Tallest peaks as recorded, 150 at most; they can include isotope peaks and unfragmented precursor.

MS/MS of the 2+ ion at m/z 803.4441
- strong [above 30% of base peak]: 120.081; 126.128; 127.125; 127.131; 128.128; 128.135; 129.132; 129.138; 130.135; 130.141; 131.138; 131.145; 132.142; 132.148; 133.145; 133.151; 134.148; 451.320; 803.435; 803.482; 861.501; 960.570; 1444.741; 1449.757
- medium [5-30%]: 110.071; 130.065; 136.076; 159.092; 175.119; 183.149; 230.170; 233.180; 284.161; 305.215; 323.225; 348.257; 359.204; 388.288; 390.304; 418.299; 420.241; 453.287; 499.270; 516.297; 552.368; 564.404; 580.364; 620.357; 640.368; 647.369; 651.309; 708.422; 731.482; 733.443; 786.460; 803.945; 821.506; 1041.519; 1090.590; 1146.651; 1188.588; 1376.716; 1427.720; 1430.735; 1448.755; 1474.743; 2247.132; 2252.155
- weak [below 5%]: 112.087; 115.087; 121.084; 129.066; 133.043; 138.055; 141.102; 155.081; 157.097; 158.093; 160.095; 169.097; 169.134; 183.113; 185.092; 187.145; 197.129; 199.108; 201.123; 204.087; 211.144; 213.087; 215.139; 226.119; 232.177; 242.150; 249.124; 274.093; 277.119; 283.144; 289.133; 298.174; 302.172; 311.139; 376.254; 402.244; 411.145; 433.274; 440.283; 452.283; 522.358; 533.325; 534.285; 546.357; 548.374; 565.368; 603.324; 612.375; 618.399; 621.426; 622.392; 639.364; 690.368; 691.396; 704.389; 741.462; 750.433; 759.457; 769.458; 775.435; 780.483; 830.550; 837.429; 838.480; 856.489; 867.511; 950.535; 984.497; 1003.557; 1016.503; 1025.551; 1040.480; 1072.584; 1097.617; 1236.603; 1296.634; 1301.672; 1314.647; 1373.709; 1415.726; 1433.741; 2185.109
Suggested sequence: (tmtpro)-LFGFSFSPLMR (99%)
Modified residues: a TMTpro tag on the N-terminus
Error: +1.7 ppm
Intensity explained: 50%
Cleavages seen: 8 of 10
Measured neutral mass: 1604.874 Da
Residues whose order the peaks leave open: P8-M10
Peak annotations:
175.119  y1
516.297  y4
603.324  y5
837.429  y7
984.497  y8
1041.519  y9
1188.588  y10
418.299  b1
565.368  b2
622.392  b3
769.458  b4
856.489  b5
1003.557  b6
1090.590  b7
158.093  y1-NH3
289.133  y2-NH3
499.270  y4-NH3
838.480  b5-H2O
1072.584  b7-H2O
390.304  a1
741.462  a4
112.087  imm R-NH3
120.081  imm F
305.215  tag ion
126.128  tag reporter
127.125  tag reporter
127.131  tag reporter
128.128  tag reporter
128.135  tag reporter
129.132  tag reporter
129.138  tag reporter
130.135  tag reporter
130.141  tag reporter
131.138  tag reporter
131.145  tag reporter
132.142  tag reporter
132.148  tag reporter
133.145  tag reporter
133.151  tag reporter
134.148  tag reporter
121.084  imm F+i

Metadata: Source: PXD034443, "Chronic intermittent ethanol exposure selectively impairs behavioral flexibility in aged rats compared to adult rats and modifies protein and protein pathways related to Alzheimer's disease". Source organism: Rattus norvegicus. Conditions of this sample: material: hippocampus; time: young adult (8 weeks old at start); tmt mix: ethanol gavage and water gavage rats; fraction: 10. The digest was prepared with trypsin. The experiment used Q Exactive HF as its mass spectrometer.